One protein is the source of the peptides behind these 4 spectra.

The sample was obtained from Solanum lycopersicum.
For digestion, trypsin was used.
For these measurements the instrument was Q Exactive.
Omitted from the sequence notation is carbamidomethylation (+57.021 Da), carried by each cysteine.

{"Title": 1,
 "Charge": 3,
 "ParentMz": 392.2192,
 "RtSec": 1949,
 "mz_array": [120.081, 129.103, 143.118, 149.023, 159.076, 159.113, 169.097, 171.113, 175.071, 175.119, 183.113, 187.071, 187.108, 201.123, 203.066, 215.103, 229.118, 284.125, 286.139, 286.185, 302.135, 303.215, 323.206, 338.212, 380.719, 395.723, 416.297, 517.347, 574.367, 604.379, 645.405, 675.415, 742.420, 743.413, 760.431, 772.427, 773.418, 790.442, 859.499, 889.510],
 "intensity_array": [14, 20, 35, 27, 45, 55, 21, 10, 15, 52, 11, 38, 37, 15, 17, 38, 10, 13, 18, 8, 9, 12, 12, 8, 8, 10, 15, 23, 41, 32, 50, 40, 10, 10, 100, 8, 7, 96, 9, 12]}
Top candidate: IDSVDAGTIKR
Certainty: 0.99
Labelled peaks: y7 (760.431), y1 (175.119), y6 (645.405), y5 (574.367), y4 (517.347), internal VDA (286.139), a2 (201.123), y3 (416.297), internal DSV-H2O (284.125), y6²⁺ (323.206), y2 (303.215), b2 (229.118), y7-H2O (742.420), y8 (859.499), internal DSV (302.135), y7²⁺ (380.719), y2-NH3 (286.185)

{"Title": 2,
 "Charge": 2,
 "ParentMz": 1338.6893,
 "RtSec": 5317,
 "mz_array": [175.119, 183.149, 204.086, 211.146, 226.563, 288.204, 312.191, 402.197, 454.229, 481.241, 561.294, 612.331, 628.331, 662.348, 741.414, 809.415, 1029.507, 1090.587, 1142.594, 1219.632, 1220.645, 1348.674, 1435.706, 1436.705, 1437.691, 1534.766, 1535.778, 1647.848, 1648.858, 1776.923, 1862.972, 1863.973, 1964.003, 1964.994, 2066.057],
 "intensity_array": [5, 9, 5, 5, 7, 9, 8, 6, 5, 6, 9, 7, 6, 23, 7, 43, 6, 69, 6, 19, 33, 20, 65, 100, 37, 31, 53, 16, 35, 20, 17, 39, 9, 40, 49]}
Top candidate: LSSNPITTSQLVSEEPAIFTGSEIR
Certainty: 0.99
Labelled peaks: y13 13C (1436.705), y10 (1090.587), y13 (1435.706), y14 13C (1535.778), y7 (809.415), y14 (1534.766), y6 (662.348), y12 (1348.674), y11 (1219.632), y17 (1862.972), y15 (1647.848), y18 (1964.003), y5 (561.294), internal PI-CO (183.149), y2 (288.204), internal PIT (312.191), b6 (612.331), b4 (402.197), b5-H2O (481.241), b10 (1029.507), b11 (1142.594), internal PITTSQ (628.331), y1 (175.119), internal PI (211.146)

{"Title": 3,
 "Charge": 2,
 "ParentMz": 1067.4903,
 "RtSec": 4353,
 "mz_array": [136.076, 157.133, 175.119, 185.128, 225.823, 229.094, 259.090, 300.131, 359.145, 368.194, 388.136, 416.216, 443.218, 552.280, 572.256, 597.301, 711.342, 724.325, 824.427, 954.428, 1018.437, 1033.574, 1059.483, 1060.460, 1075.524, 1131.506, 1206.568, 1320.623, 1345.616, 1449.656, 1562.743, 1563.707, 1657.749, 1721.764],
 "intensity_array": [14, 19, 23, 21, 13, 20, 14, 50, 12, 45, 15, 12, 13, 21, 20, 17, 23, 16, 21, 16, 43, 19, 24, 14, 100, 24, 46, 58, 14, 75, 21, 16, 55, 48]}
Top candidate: ALEEEIENMGGHLNAYTSR
Certainty: 0.90
Labelled peaks: y10 (1075.524), y13 (1449.656), y12 (1320.623), y11 (1206.568), y6 (711.342), y1 (175.119), y14 (1562.743), y7 (824.427), b2 (185.128), b5 (572.256), a2 (157.133), y5 (597.301), internal EEE (388.136), immonium Y (136.076), b4 (443.218)

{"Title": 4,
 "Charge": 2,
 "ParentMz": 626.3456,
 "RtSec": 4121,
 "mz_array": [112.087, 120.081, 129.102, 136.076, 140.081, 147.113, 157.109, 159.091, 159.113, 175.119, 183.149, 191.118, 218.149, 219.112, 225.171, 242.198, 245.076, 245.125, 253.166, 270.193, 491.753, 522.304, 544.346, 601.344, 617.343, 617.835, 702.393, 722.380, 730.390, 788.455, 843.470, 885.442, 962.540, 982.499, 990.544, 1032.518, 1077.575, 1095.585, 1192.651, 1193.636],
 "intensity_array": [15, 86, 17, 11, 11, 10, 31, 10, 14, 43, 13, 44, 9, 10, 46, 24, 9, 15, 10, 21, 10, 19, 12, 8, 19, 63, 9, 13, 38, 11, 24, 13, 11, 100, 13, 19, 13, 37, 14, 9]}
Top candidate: RIPYAELFSR
Certainty: 0.99
Labelled peaks: y8 (982.499), immonium F (120.081), prec-NH3²⁺ (617.835), y1 (175.119), b6 (730.390), y9 (1095.585), y1-H2O (157.109), a2 (242.198), b7 (843.470), b2 (270.193), prec-H2O²⁺ (617.343), y4 (522.304), immonium R-NH3 (112.087), y2-NH3 (245.125), y7 (885.442), b9 (1077.575), b8 (990.544), y6 (722.380), immonium Y (136.076), y8²⁺ (491.753), b2-NH3 (253.166), a6 (702.393), b5 (601.344)

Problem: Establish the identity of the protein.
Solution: mitochondrial processing peptidase (A0A3Q7GGP4).

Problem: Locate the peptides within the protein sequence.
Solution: ALEEEIENMGGHLNAYTSR (181-199), LSSNPITTSQLVSEEPAIFTGSEIR (326-350), RIPYAELFSR (497-506), IDSVDAGTIKR (507-517).

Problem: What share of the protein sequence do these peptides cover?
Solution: They cover 12% of the protein, 65 of its 554 residues.